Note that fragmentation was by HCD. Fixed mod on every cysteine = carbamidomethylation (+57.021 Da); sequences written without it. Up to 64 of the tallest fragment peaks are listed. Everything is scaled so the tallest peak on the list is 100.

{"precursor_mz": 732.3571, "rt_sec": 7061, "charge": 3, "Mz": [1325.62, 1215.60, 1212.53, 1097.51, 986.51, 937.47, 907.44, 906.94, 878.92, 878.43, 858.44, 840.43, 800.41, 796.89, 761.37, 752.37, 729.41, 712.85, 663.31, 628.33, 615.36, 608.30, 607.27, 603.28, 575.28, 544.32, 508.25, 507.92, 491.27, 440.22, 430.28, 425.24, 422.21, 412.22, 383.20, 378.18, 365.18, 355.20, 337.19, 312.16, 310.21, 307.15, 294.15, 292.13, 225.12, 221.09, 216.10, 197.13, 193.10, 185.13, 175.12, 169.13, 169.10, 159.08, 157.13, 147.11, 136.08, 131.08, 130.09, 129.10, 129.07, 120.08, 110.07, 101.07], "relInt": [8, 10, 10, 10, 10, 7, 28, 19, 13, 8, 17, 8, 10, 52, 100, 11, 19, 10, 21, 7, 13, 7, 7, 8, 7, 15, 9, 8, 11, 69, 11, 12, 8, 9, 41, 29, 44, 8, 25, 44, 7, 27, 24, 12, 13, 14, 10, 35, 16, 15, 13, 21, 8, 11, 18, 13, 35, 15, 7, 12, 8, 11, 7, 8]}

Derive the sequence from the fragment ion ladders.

The precursor appears at m/z 732.3571 with charge 3+; its neutral mass is 2194.049 Da.

y ladder (C-terminus first), start = water + proton (19.018):
y1 147.11: +128.09 = K
y2 307.15: +160.04 = C(+57.02)
y3 378.18: +71.03 = A
y4 491.27: +113.09 = L/I
y5 628.33: +137.06 = H
y7 800.41: +172.08 = possibly A + T
y8 937.47: +137.06 = H
y9 1097.51: +160.04 = C(+57.02)
y10 1212.53: +115.02 = D
y11 1325.62: +113.09 = L/I
The last y ion falls 869.44 short of MH+, which corresponds to a stretch of undetermined residues

b ions: N-terminus first, starting mass one proton (1.007):
b? 225.12: +224.11 = a stretch of undetermined residues
b? 312.16: +87.04 = S
b? 383.20: +71.04 = A
b? 440.22: +57.02 = G
b? 603.28: +163.06 = Y

From b 603.28, y 1325.62 and the neutral mass: 267.16 = a stretch of undetermined residues

These singly charged ions give only part of the sequence: <224.11>SAGY<267.16>LDCH<172.08>HLACK. I and L are not distinguished.

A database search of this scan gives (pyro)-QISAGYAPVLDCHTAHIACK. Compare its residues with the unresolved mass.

(pyro)-QI accounts for the 224.11 gap (calc. 224.116).
APV accounts for the 267.16 gap (calc. 267.158).
TA accounts for the 172.08 gap (calc. 172.085).
The whole peptide comes to 2194.030 Da, against 2194.049 measured.

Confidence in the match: confident
Assigned peaks: 761.37 (y13++), 440.22 (b5), 796.89 (y14++), 312.16 (b3), 365.18 (b4-H2O), 383.20 (b4), 197.13 (a2), 136.08 (imm Y), 378.18 (y3), 907.44 (y16++ 13C), 307.15 (y2), 294.15 (b3-H2O), 663.31 (y11++), 906.94 (y16++), 157.13 (IA-CO internal), 193.10 (GY-CO internal), 185.13 (IA internal), 131.08 (SA-CO internal), 221.09 (GY internal), 225.12 (b2), 147.11 (y1), 129.10 (y1-H2O), 292.13 (AGY internal), 425.24 (PVLD internal), 491.27 (y4), 159.08 (SA internal), 752.37 (y13-H2O++), 216.10 (SAG internal), 1212.53 (y10), 800.41 (y7), 712.85 (y12++), 1097.51 (y9), 412.22 (a5), 878.43 (y15++), 169.10 (AP internal), 101.07 (imm Q), 1325.62 (y11), 355.20 (a4), 422.21 (b5-H2O), 603.28 (b6), 129.07 (AG internal), 628.33 (y5), 575.28 (a6), 130.09 (y1-NH3), 310.21 (PVL internal), 110.07 (imm H), 937.47 (y8)